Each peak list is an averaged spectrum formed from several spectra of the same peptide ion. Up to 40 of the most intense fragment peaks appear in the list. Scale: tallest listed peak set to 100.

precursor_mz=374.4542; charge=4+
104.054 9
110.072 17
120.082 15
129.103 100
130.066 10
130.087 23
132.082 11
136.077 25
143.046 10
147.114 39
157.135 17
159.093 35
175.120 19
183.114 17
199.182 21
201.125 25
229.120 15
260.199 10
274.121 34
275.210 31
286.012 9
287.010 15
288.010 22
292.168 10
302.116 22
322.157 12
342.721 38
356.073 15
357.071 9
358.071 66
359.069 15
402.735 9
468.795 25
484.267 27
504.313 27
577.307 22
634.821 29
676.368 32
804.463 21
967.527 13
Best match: ILDWYKANTDKK (confidence 99%)
Modifications: none
Bonds covered: 7 of 11
Protein match: Transaldolase B (talB, P0A870)
Position in protein: 182-193
Species: Escherichia coli
Annotated peaks: y1 (147.114) | y2 (275.210) | y6 (676.368) | y7 (804.463) | y7^2 (402.735) | y8 (967.527) | y8^2 (484.267) | y9^2 (577.307) | y10^2 (634.821) | y1-18 (129.103) | y1-17 (130.087) | a2 (199.182) | immonium Y (136.077) | immonium W (159.093)

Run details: The sample material stems from Escherichia coli. The experiment used HCD for fragmentation.